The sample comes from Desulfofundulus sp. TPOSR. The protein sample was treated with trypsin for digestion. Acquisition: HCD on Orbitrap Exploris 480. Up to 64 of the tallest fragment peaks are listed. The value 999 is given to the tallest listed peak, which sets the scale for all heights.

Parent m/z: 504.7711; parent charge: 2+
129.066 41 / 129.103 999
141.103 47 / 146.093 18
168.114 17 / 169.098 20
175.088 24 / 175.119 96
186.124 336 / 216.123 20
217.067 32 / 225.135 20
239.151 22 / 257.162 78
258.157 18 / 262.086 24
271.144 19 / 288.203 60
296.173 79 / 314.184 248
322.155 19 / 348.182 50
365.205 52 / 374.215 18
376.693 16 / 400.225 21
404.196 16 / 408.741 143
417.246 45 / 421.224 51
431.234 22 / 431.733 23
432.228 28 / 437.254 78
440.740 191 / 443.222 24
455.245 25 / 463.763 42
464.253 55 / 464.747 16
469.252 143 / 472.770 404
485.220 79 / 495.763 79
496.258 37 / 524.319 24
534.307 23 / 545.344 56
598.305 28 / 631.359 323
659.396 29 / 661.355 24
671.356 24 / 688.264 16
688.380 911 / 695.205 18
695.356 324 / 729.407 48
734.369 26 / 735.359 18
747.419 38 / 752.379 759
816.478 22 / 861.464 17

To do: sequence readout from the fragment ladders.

A precursor at m/z 504.7711 with charge 2+ means a neutral mass of 1007.528 Da.

The y series goes from the C-terminus, and its starting value is water plus a proton (19.018):
y1 175.119: +156.101 = R
y2 322.155: +147.036 = M(+15.99)
y3 485.220: +163.065 = Y
y4 598.305: +113.085 = L/I
y5 695.356: +97.051 = P
y6 752.379: +57.023 = G
Whole peptide (MH+) minus the last y ion: 256.16 = a gap consistent with K + Q

b ions: N-terminus first, starting mass one proton (1.007):
b? 129.066: +128.059 = a gap consistent with Q, or A + G
b? 257.162: +128.096 = K
b? 314.184: +57.022 = G
b? 524.319: +210.135 = a gap consistent with L/I + P
What is left from the last b ion to MH+ less water: 466.21 = an open gap

Partial sequence: [gap 128.059]KGPLYM(+15.99)R. Read L as L or I.

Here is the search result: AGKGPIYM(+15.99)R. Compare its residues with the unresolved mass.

AG weighs 128.059, for the gap of 128.059.
Calculated mass 1007.522 Da; observed 1007.528 Da.

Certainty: near certain, 99%
Ion assignments:
y1+: 175.119
y2+: 322.155
y3+: 485.220
y4+: 598.305
y5+: 695.356
y5++: 348.182
y6+: 752.379
y6++: 376.693
y7++: 440.740
y8++: 469.252
b2+: 129.066
b3+: 257.162
b4+: 314.184
b6+: 524.319
y2-CH4SO+: 258.157
y3-CH4SO+: 421.224
y4-CH4SO+: 534.307
y5-CH4SO+: 631.359
y6-CH4SO+: 688.380
y6-NH3+: 735.359
y7-CH4SO+: 816.478
y7-CH4SO++: 408.741
y7-NH3++: 432.228
y8-CH4SO++: 437.254
b3-H2O+: 239.151
b4-H2O+: 296.173
precursor-CH4SO++: 472.770
precursor-H2O++: 495.763
precursor-NH3++: 496.258
int GPIY: 431.234